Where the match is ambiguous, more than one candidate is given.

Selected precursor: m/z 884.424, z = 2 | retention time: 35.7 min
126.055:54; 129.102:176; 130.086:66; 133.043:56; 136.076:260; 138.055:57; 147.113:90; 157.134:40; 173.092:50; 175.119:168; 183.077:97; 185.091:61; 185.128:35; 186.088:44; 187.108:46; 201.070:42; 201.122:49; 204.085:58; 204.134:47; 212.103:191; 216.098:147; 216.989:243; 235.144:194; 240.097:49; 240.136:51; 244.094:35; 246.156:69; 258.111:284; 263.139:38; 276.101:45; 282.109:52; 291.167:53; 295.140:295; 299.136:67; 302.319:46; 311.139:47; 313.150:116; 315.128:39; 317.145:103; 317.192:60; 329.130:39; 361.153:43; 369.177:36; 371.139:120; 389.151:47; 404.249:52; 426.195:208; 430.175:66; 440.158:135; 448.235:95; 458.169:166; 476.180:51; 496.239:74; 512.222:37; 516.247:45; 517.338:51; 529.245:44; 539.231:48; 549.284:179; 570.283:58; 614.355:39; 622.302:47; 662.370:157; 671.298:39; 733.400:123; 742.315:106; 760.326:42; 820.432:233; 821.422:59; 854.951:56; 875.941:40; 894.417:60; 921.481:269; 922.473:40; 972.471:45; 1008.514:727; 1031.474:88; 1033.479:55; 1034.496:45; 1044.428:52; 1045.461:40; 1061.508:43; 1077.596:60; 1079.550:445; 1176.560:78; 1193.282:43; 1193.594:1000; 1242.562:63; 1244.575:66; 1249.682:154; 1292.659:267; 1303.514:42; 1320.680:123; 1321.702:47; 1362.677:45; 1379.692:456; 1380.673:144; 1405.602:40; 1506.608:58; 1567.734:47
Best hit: EAGMSVNASTSALTMAAR
Probability correct: 99%
Other possibilities: none found
Molecular formula: C70H122N22O27S2; Monoisotopic mass: 1766.8291 Da; Explained intensity: 53%; Bond coverage: 16 of 17; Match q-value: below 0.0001
What each peak is:
1193.59  y12
1008.51  y10
1379.69  y14
1079.55  y11
258.11  b3
921.48  y9
1292.66  y13
820.43  y8
549.28  y5
175.12  y1
458.17  b5-H2O
662.37  y6
733.40  y7
371.14  b4-H2O
742.32  b8-H2O
183.08  b2-H2O
448.24  y4
1176.56  y12-NH3
496.24  y10-NH3^2+
246.16  y2
317.19  y3
476.18  b5
173.09  a2
240.10  b3-H2O
389.15  b4
1567.73  y16
187.11  int(SV)
276.10  int(GMS)
1362.68  y14-NH3
186.09  int(NA)
361.15  a4
760.33  b8
157.13  int(AL-CO)
185.13  int(AL)

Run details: The analysed material came from Giardia duodenalis assemblage B. The sample: strain: WBC6; material: trophozoites; genotype: wild type (untransfected); medium: modified TYI-S-33. Proteins were subjected to digestion with trypsin. Setup: Q Exactive HF, HCD.